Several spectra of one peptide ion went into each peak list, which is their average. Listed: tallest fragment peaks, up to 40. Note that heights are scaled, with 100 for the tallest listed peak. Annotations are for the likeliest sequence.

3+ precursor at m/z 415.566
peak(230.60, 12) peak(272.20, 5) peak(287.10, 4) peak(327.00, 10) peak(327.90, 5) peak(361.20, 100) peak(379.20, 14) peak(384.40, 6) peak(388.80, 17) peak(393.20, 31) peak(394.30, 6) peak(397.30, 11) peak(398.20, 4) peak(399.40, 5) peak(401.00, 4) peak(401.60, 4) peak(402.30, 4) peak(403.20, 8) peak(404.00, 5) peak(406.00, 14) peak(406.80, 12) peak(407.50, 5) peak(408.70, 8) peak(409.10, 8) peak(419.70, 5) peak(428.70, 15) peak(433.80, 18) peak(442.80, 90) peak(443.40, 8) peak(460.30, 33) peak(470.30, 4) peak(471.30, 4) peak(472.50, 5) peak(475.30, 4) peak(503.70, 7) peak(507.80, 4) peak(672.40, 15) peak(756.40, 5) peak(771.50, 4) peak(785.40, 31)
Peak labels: y4++ at 230.60 | y3 at 361.20 | y7-H2O++ at 379.20 | b7++ at 393.20 | b8-H2O++ at 433.80 | b8++ at 442.80 | y4 at 460.30 | b4 at 470.30 | b6 at 672.40 | b7 at 785.40
Best hit: KEVISDLVGER
ID confidence: 99%
PTMs: none
Calculated monoisotopic mass: 1243.6772 Da
Share of listed intensity explained: 63%
Protein: Probable ketol-acid reductoisomerase, mitochondrial (ilv5, P78827)
Species: Schizosaccharomyces pombe

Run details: The biological material was derived from Schizosaccharomyces pombe. Fragmented using CID. The fragment scans are low resolution (about ±0.5 m/z).